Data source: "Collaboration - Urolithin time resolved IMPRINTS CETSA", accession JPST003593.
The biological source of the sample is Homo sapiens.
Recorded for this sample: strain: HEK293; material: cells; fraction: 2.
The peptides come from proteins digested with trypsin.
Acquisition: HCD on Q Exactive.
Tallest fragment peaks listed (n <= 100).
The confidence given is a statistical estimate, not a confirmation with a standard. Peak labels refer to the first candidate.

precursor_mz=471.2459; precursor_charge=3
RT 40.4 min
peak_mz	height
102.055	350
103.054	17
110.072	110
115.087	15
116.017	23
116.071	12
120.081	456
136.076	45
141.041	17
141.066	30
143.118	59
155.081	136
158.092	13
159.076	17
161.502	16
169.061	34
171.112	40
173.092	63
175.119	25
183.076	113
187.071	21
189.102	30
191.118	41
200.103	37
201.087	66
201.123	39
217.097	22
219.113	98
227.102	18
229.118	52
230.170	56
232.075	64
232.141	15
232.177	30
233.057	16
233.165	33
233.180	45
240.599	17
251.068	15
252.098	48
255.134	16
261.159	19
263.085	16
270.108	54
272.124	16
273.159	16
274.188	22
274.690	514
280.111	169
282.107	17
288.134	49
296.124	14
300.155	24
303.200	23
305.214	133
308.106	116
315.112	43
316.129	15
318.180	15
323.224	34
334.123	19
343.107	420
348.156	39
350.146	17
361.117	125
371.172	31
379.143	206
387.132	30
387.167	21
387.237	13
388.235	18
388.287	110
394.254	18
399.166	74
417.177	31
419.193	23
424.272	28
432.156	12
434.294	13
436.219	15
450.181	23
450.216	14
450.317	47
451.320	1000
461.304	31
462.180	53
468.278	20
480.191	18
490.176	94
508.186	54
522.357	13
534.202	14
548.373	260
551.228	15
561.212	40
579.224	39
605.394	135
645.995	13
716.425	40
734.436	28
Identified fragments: 451.320 y1 +K[TMTpro]; 548.373 y2 +P; 274.690 y2^2+; 605.394 y3 +G; 303.200 y3^2+; 734.436 y4 +E; 201.087 b2 +EA; 361.117 b3 +C[Carbamidomethyl]; 508.186 b4 +F; 579.224 b5 +A; 434.294 y1-17; 716.425 y4-18; 183.076 b2-18; 343.107 b3-18; 490.176 b4-18; 561.212 b5-18; 102.055 a1; 173.092 a2; 480.191 a4; 551.228 a5; 143.118 int. AV-28; 155.081 int. GP; 159.076 int. EG-28; 169.061 int. EG-18; 171.112 int. AV; 187.071 int. EG; 191.118 int. FA-28; 201.123 int. VE-28; 219.113 int. FA; 229.118 int. VE; 232.075 int. AC[Carbamidomethyl]; 280.111 int. C[Carbamidomethyl]F-28; 300.155 int. AVE; 308.106 int. C[Carbamidomethyl]F; 318.180 int. FAV; 379.143 int. AC[Carbamidomethyl]F; 450.181 int. AC[Carbamidomethyl]FA; 120.081 imm(F); 305.214 cleaved tag
Ranking:
- EAC[Carbamidomethyl]FAVEGPK[TMTpro] (0.99)
Modifications: carbamidomethylation on C3 and a TMTpro tag on K10
Formula: C56[13C]7H99N13[15N]2O19S
Explained intensity: 75%
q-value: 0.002
From protein: Albumin (ALB, P02769)
Species: Bos taurus
Order not shown by the fragments: E1-A2